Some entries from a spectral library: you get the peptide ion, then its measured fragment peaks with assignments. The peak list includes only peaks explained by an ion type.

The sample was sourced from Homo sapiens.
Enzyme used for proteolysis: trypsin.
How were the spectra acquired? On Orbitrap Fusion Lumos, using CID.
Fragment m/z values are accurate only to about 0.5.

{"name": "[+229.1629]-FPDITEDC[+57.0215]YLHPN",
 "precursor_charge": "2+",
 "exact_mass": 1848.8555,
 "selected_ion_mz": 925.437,
 "peak_list": [[811.4, 100, "b11^2"], [1483.7, 19, "b10"], [917.4, 18, "p-NH3^2"], [589.3, 18, "b3"], [1047.6, 10, "b7"], [803.5, 10, "b5"], [377.3, 9, "b1"], [590.3, 7, "b3+i"], [1370.7, 6, "b9"], [1261.6, 6, "y10"], [702.5, 5, "b4"], [1456.7, 4, "y12-NH3"], [1207.6, 3, "b8"], [1473.7, 3, "y12"], [1620.7, 3, "b11"], [1244.6, 3, "y10-NH3"], [378.3, 2, "b1+i"]]}
Est. probability: 99%

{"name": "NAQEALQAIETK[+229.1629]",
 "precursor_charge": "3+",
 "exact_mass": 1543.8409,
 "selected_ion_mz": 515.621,
 "peak_list": [[470.4, 100, "b9^2"], [477.4, 71, "y2"], [606.5, 71, "y3"], [376.3, 63, "y1"], [585.4, 61, "b11^2"], [671.5, 48, "y10-H2O^2"], [826.4, 43, "b8"], [534.9, 33, "b10^2"], [755.4, 14, "b7"], [939.5, 12, "b9"], [314.2, 11, "b3"]]}
Est. probability: 99%

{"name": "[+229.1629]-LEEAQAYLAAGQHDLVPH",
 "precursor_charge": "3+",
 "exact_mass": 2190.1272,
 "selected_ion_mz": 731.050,
 "peak_list": [[970.1, 100, "b16^2"], [920.6, 22, "b15^2"], [864.1, 8, "b14^2"], [253.2, 7, "y2"], [871.6, 7, "b6"], [1034.6, 5, "b7"], [235.1, 5, "y2-H2O"], [902.5, 5, "y8"], [973.5, 3, "y9"], [1044.6, 3, "y10"], [609.9, 3, "b9^2"], [717.5, 3, "y6"], [806.5, 3, "b13^2"], [1018.6, 2, "b17^2"], [1218.8, 2, "b9"], [1289.8, 2, "b10"], [872.7, 2, "b6+i"], [718.6, 1, "y6+i"], [1157.7, 1, "y11"]]}
Est. probability: 99%